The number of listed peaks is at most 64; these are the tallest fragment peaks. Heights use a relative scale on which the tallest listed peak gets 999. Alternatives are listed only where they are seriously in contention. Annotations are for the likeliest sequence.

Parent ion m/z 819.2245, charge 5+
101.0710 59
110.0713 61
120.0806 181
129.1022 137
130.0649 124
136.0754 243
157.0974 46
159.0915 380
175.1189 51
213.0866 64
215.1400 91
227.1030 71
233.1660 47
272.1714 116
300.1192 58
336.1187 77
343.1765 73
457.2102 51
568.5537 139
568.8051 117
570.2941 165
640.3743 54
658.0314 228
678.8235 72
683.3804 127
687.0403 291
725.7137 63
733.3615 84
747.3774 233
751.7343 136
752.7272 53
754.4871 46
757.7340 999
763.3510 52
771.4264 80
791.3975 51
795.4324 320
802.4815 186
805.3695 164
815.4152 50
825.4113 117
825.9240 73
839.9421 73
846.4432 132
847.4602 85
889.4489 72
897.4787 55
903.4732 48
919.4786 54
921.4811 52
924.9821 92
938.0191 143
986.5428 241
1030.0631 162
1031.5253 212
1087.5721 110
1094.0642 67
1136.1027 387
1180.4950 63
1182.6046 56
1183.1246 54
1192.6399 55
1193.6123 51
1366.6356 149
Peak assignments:
| m/z | ion |
|---|---|
| 175.1189 | y1 +R |
| 802.4815 | y7 |
| 640.3743 | y11^2 |
| 771.4264 | y13^2 +FD |
| 938.0191 | y16^2 +PVH |
| 986.5428 | y17^2 +P |
| 658.0314 | y17^3 |
| 1030.0631 | y18^2 +S |
| 687.0403 | y18^3 |
| 1087.5721 | y19^2 +D |
| 1136.1027 | y20^2 +P |
| 757.7340 | y20^3 |
| 1192.6399 | y21^2 +L |
| 795.4324 | y21^3 |
| 847.4602 | y23^3 +GV |
| 570.2941 | b5 |
| 683.3804 | b6 +L |
| 846.4432 | b7 +Y |
| 903.4732 | b8 +G |
| 1031.5253 | b9 +Q |
| 1366.6356 | b12 +YGD |
| 129.1022 | int GV-CO |
| 157.0974 | int GV |
| 213.0866 | int PD |
| 227.1030 | int PE |
| 300.1192 | int PDS |
| 336.1187 | int YGD |
| 343.1765 | int WGV |
| 457.2102 | int PEMV |
| 733.3615 | int PEMVLY |
| 101.0710 | imm. Q |
| 110.0713 | imm. H |
| 120.0806 | imm. F |
| 136.0754 | imm. Y |
| 159.0915 | imm. W |
Leading candidate: IPEMVLYGQYGDWGVLPDSPPVHFDLNHISKEVLAR 98%
Molecular formula: C189H283N47O53S
Monoisotopic mass: 4091.0615 Da
Explained intensity: 71%
Backbone bonds with an ion: 17 of 35
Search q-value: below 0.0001
From protein: LPS biosynthesis protein-like protein (Amuc_1750, B2UML2)
Taxon: Akkermansia muciniphila
Observed mass: 4091.086 Da

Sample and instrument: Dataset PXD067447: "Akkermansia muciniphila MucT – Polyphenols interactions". This sample is of Akkermansia muciniphila ATCC BAA-835 origin. Conditions of this sample: strain: MucT (ATCC BAA-835); material: cells; medium: basal medium; treatment: vehicle control; time: 21 h. Cleaved with trypsin. The instrument was Orbitrap Exploris 480, and the fragmentation method was HCD.